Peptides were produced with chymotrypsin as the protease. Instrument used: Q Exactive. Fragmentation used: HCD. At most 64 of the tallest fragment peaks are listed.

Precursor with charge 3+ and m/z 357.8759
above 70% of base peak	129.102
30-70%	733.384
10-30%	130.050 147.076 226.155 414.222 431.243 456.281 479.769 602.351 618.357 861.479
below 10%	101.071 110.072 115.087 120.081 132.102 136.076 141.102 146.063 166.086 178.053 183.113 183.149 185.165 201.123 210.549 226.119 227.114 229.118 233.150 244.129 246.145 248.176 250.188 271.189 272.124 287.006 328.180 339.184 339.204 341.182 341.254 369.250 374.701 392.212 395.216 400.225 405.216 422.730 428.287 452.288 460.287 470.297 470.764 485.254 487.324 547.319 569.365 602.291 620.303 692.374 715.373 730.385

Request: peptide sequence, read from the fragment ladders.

The neutral mass calculated from the precursor m/z 357.8759 and charge 3+ is 1070.606 Da.

y ladder (C-terminus first), start = water + proton (19.018):
y1 132.102: +113.084 = L/I
y2 233.150: +101.048 = T
y4 460.287: +227.137 = a mass that would fit A + R, or L/I + N, or Q + V
y5 547.319: +87.032 = S
y6 618.357: +71.038 = A
y7 733.384: +115.027 = D
y8 861.479: +128.095 = K
Mass difference, last y ion to MH+: 210.13 = a mass that would fit L/I + P

These singly charged ions give only part of the sequence: <gap 210.13>KDAS<gap 227.137>TL. Mass does not tell L from I, so L stands for either.

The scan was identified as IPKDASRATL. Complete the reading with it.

210.13: IP, 210.137 by calculation
227.137: RA, 227.138 by calculation
Peptide mass: 1070.608 Da (calculated).

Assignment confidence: firm, 99%
Ions assigned: 132.102 is y1; 233.150 is y2; 460.287 is y4; 547.319 is y5; 618.357 is y6; 733.384 is y7; 861.479 is y8; 431.243 is y8(2+); 479.769 is y9(2+); 470.764 is b9(2+); 715.373 is y7-H2O; 422.730 is y8-NH3(2+); 183.149 is a2; 341.182 is int. PKD